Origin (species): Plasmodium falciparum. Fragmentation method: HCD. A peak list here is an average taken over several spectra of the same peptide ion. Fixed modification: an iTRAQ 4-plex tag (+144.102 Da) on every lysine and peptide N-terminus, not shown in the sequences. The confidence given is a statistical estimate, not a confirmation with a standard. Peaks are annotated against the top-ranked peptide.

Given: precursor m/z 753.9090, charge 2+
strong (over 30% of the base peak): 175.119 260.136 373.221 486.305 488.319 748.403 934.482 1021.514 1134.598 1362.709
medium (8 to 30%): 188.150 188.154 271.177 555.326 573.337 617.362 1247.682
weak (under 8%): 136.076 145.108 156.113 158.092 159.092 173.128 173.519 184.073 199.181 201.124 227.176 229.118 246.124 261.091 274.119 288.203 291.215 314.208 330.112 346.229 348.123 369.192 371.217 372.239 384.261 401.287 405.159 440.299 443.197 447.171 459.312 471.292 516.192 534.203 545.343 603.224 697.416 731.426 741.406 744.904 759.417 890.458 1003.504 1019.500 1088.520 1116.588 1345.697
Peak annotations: y1 +R (175.119), y2 +I (288.203), y3 +I (401.287), y4 +S (488.319), y5 +E (617.362), y6 +M (748.403), y7 +W (934.482), y8 +S (1021.514), y9 +L (1134.598), y10 +L (1247.682), b1 +D (260.136), b2 +L (373.221), b3 +L (486.305), b4 +S (573.337), b5 +W (759.417), b6 +M (890.458), b7 +E (1019.500), y1-NH3 (158.092), y2-NH3 (271.177), y3-NH3 (384.261), y4-NH3 (471.292), y8-H2O (1003.504), y9-H2O (1116.588), b4-H2O (555.326), b5-H2O (741.406), b8-H2O (1088.520), a4 (545.343), a5 (731.426), prec-H2O 2+ (744.904), internal LS-CO (173.128), internal LL-CO (199.181), internal LS (201.124), internal LL (227.176), internal SW-CO (246.124), internal ME (261.091), internal SW (274.119), internal LLS (314.208), internal MES-H2O (330.112), internal MES (348.123), internal SWM (405.159), internal WME (447.171), internal SWME (534.203), immonium W (159.092), cleaved tag (145.108)
Call: DLLSWMESIIR
Chance of being right: 99%
Matched intensity: 84%
Bonds covered: 10 of 10